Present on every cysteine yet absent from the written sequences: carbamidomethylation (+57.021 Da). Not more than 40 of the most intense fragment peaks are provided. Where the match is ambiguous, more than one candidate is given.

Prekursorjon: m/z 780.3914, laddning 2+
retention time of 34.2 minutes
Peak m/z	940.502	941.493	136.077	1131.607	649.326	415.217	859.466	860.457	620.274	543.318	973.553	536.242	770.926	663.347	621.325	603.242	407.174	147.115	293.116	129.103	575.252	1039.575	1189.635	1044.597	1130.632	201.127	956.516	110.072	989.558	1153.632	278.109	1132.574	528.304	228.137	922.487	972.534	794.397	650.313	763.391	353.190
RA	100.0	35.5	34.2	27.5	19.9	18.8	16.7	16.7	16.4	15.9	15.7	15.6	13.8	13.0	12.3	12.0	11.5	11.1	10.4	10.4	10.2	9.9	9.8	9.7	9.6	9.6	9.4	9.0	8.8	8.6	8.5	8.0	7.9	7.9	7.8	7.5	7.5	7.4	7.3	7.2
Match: GGYENVPTVDIHMK
Confidence in the match: high, 90%
Alternative assignments: none in contention
Mods: none; Formula: C68H106N18O22S; Error: +14.9 ppm; Share of listed intensity explained: 40%; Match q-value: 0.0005; Protein: Multifunctional procollagen lysine hydroxylase and glycosyltransferase LH3 (PLOD3, O60568); Protein positions: 602-615; Neutral mass: 1558.768 Da; Residues the ladder does not order: G1-N5, P7-D10, H12-M13
Identified fragments:
  940.50 y8
  136.08 imm(Y)
  415.22 y3
  620.27 b6
  603.24 b6-NH3
  147.12 y1
  129.10 y1-H2O
  1039.58 y9
  110.07 imm(H)
  528.30 y4
  922.49 y8-H2O

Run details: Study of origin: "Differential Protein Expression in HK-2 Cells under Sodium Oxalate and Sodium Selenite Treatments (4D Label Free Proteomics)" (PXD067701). Sample origin: Homo sapiens. Conditions of this sample: strain: HK-2; material: cells. The proteins had been digested by trypsin. Spectra were acquired by HCD fragmentation; the instrument was Q Exactive.